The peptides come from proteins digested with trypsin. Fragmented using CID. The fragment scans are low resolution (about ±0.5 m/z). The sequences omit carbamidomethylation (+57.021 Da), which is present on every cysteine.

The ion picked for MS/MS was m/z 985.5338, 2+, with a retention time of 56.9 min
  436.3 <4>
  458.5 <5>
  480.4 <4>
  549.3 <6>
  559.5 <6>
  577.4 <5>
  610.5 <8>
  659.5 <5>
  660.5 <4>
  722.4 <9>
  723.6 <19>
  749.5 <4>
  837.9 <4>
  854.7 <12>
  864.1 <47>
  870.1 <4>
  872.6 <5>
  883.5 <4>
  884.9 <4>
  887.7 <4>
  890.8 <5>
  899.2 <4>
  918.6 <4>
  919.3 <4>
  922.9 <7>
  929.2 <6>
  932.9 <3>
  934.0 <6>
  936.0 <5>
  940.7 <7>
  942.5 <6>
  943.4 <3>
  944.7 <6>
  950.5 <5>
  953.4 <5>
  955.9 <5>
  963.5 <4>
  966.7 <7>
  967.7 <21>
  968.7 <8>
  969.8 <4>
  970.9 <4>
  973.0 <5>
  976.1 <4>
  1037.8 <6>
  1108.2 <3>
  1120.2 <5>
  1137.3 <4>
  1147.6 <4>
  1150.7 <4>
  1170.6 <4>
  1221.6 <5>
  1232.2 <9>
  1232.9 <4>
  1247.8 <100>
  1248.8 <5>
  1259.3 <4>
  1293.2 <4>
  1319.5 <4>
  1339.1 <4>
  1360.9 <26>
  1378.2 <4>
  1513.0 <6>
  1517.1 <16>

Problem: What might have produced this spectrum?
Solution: DQPIGVIPIDSIYTPVSR [99%]

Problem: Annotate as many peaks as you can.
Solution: 436.3 = b4-H2O, 458.5 = y4, 559.5 = y5, 610.5 = b6, 722.4 = y6, 723.6 = b7, 864.1 = y16^2+, 1037.8 = y9, 1247.8 = y11, 1248.8 = b12, 1360.9 = y12, 1513.0 = b14, 1517.1 = y14

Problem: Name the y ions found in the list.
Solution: y4, y5, y6, y9, y11, y12, y14 and y16.

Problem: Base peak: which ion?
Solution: The signal at m/z 1247.8 is annotated y11: the last 11 residues (PIDSIYTPVSR), charge 1+.

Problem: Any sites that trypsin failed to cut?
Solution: Zero.